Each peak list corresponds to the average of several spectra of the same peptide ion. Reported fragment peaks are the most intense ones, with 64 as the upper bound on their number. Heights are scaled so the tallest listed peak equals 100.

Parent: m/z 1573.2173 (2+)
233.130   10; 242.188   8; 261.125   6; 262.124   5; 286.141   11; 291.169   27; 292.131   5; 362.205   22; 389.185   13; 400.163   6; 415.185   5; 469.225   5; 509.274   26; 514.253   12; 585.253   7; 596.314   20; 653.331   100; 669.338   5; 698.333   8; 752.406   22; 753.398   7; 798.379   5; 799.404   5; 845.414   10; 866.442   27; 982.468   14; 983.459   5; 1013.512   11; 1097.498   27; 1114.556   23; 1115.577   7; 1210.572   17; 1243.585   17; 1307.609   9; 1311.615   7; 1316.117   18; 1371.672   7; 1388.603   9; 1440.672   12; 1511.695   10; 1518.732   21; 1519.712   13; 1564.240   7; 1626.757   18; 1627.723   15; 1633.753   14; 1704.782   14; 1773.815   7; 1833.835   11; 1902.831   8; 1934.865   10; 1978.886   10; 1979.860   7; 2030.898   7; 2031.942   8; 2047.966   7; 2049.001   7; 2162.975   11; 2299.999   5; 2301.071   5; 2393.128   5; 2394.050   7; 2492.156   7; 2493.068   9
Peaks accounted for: int(FN) = 262.124, b3 = 286.141, y3 = 291.169, int(GSF) = 292.131, y4 = 362.205, int(FHD) = 400.163, int(ADLD) = 415.185, int(PSFH) = 469.225, y5 = 509.274, b5 = 514.253, y6 = 596.314, y7 = 653.331, b7 = 698.333, y8 = 752.406, y8 isotope = 753.398, b8 = 845.414, y9 = 866.442, b9 = 982.468, b9 isotope = 983.459, y10 = 1013.512, b10 = 1097.498, y11 = 1114.556, y11 isotope = 1115.577, b11 = 1210.572, y12 = 1243.585, y24-H2O 2+ = 1307.609, b12 = 1311.615, b13 = 1440.672, b14 = 1511.695, y14 = 1519.712, parent-H2O 2+ = 1564.240, b15 = 1626.757, b16 = 1773.815, b17 = 1902.831, y19-H2O = 2030.898, b18 = 2031.942, y19 = 2049.001, y21 = 2301.071, b21 = 2394.050, b22 = 2493.068
ID: VADLDPSFHDLTEADFQ[+0.9840]ETFNVGSFASGK
Probability: 0.95
Theoretical neutral mass: 3144.4200 Da | Explained intensity: 71% | Bond coverage: 22 of 28 | Residues the ladder does not order: V1-D3, L4-D5, P6-S7, S27-K29

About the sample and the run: Material from Escherichia coli was analysed. The peptide ions were fragmented by HCD.